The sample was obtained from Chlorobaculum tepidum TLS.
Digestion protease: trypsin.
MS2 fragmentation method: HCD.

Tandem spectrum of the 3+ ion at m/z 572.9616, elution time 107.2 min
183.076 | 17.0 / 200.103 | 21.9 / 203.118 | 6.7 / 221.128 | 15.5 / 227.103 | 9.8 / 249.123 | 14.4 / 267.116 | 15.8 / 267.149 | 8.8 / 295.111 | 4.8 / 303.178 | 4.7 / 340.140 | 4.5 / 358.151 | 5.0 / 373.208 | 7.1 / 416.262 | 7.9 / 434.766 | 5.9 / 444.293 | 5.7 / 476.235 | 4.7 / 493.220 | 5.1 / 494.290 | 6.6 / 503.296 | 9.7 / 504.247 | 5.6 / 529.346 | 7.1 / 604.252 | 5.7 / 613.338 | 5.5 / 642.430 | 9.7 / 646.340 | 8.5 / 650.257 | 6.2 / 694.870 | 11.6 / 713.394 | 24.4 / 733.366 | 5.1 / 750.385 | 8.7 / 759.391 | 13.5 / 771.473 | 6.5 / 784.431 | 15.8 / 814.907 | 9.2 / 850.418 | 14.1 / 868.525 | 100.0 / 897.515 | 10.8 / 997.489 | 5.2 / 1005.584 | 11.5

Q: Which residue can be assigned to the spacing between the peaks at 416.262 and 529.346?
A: With a residue mass of 113.084, leucine or isoleucine (L/I) matches the gap of 113.084.

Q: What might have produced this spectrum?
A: AQEYGYHPEIILAGR (99%)

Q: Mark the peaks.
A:
183.08,b2-NH3
200.10,b2
227.10,internal PE
303.18,y3
358.15,internal GYH
416.26,y4
434.77,y8^2
494.29,y9-H2O^2
503.30,y9^2
529.35,y5
613.34,y11^2
642.43,y6
694.87,y12^2
750.39,y13-H2O^2
759.39,y13^2
771.47,y7
814.91,y14-NH3^2
868.53,y8
1005.58,y9
Probable second peptide in the scan: TFIAPGDGVIR, charge 2, m/z 573.32; its peaks: b2 249.12, y4 444.29, y7 713.39, y8 784.43, y9 897.52